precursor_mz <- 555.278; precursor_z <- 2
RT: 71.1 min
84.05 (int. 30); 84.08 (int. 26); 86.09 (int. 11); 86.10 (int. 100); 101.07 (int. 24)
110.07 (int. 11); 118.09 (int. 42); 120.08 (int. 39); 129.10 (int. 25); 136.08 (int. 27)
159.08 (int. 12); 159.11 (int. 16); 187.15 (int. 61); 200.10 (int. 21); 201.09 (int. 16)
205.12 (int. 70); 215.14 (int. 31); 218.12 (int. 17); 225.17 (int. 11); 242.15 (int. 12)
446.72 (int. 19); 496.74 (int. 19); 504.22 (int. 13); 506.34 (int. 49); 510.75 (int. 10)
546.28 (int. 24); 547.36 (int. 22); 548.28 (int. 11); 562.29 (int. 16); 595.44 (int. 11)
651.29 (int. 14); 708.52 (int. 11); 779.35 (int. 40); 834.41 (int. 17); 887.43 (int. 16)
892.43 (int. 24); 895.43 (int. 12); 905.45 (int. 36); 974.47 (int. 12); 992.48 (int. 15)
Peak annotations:
* 118.09 = y1 +V
* 205.12 = y2 +S
* 562.29 = y7
* 895.43 = y10 +FGE
* 215.14 = b2 +TL
* 548.28 = b5 +FGE
* 834.41 = b9
* 905.45 = b10 +A
* 992.48 = b11 +S
* 887.43 = b10-H2O
* 974.47 = b11-H2O
* 187.15 = a2
* 546.28 = precursor-H2O²⁺
* 159.08 = int. SA
* 200.10 = int. AGA
* 84.05 = imm E-H2O
* 86.10 = imm L/I
* 120.08 = imm F
Peptide: TLFGESAGAASV
ID confidence: fairly high, 90%
Other candidates: none
Modified residues: none | Calculated monoisotopic mass: 1108.5401 Da | Intensity explained: 57% | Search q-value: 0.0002 | Measured neutral mass: 1108.541 Da

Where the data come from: The sample under study is from Homo sapiens. Sample details: run type: fraction series; strain: SK-N-MC expressing HLA-A*02:01; material: cells; health: Ewing sarcoma; treatment: interferon gamma; dose: 100 IU/mL; time: 24 h; extract: HLA class I peptides (bb7.2 immunoprecipitation); fraction: 9. No digest: the peptides were measured without adding a protease. Note that the data were acquired on Orbitrap Fusion with HCD fragmentation.